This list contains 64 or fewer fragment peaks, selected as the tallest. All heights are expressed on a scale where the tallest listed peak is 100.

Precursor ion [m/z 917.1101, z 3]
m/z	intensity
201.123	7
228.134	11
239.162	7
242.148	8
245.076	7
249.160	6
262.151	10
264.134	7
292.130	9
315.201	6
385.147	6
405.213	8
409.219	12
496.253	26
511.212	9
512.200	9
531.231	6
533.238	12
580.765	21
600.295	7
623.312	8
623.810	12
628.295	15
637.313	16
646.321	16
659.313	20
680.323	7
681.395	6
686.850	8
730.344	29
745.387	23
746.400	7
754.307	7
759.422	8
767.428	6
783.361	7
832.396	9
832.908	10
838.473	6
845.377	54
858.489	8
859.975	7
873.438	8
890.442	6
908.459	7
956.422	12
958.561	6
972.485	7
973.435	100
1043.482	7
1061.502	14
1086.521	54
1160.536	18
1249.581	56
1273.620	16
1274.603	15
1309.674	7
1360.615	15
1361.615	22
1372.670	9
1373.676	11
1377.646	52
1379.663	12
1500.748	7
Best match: GNDELVKQEM[Oxidation]LVQYLQDAYSFSR (confidence 99%)
Formula: C120H185N31O41S | Explained intensity: 77% | Backbone bonds with an ion: 13 of 22 | Protein match: Condensin complex subunit 1 (NCAPD2, Q15021) | Protein positions: 610-632
Annotated peaks:
201.123	7	?
228.134	11	int. VQ
239.162	7	?
242.148	8	int. LQ
245.076	7	int. DE
249.160	6	?
262.151	10	y2
264.134	7	int. QY-CO
292.130	9	int. QY
315.201	6	?
385.147	6	?
405.213	8	int. QYL
409.219	12	y3
496.253	26	y4
511.212	9	b5-H2O
512.200	9	b5-NH3
531.231	6	?
533.238	12	int. KQEM[Oxidation]
580.765	21	b10(2+)
600.295	7	a6
623.312	8	?
623.810	12	?
628.295	15	b6
637.313	16	b11(2+)
646.321	16	?
659.313	20	y5
680.323	7	y11-H2O(2+)
681.395	6	?
686.850	8	b12(2+)
730.344	29	y6
745.387	23	?
746.400	7	?
754.307	7	?
759.422	8	?
767.428	6	?
783.361	7	?
832.396	9	b14(2+)
832.908	10	b14(2+) iso1
838.473	6	?
845.377	54	y7
858.489	8	?
859.975	7	?
873.438	8	?
890.442	6	?
908.459	7	?
956.422	12	y8-NH3
958.561	6	?
972.485	7	?
973.435	100	y8
1043.482	7	?
1061.502	14	y17(2+)
1086.521	54	y9
1160.536	18	b10
1249.581	56	y10
1273.620	16	b11
1274.603	15	b11 iso1
1309.674	7	?
1360.615	15	y11-NH3
1361.615	22	y11-NH3 iso1
1372.670	9	b12
1373.676	11	b12 iso1
1377.646	52	y11
1379.663	12	?
1500.748	7	b13

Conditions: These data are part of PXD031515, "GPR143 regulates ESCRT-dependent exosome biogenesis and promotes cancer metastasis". Sample origin: Homo sapiens. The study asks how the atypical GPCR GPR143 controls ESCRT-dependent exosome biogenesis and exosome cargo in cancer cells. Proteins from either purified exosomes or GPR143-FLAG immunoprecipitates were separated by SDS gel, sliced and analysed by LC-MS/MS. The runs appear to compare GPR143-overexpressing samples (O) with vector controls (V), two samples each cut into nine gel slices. The experiment used Q Exactive as its mass spectrometer.